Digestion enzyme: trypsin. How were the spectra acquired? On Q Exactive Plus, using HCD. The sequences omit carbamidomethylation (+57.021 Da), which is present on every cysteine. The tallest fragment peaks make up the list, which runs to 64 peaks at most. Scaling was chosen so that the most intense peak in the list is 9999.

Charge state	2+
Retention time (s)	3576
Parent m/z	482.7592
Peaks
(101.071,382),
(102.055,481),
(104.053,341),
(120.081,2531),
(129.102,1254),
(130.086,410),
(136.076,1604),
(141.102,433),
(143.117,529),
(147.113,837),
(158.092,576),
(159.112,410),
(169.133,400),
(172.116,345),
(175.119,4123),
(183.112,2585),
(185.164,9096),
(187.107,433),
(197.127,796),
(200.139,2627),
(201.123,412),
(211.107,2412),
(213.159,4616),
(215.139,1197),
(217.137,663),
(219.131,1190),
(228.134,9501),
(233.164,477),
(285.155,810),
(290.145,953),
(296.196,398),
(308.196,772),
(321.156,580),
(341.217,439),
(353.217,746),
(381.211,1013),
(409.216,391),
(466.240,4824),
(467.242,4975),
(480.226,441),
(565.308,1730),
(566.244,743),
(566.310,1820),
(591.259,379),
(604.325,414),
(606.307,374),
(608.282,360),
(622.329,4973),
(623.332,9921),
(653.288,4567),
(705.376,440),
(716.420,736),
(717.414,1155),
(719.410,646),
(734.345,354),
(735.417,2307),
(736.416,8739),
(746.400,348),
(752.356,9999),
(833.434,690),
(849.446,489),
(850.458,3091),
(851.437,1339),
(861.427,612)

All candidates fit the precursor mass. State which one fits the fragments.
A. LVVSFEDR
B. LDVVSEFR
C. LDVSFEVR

Select A (LVVSFEDR). A count of matched b and y ions gives 5 for A, 2 for B and 2 for C.

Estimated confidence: 99%
Peak identities:
| m/z | ion |
|---|---|
| 102.055 | E immonium |
| 120.081 | F immonium |
| 158.092 | y1-NH3 |
| 175.119 | y1 |
| 185.164 | a2 |
| 213.159 | b2 |
| 290.145 | y2 |
| 653.288 | y5 |
| 734.345 | y6-H2O |
| 752.356 | y6 |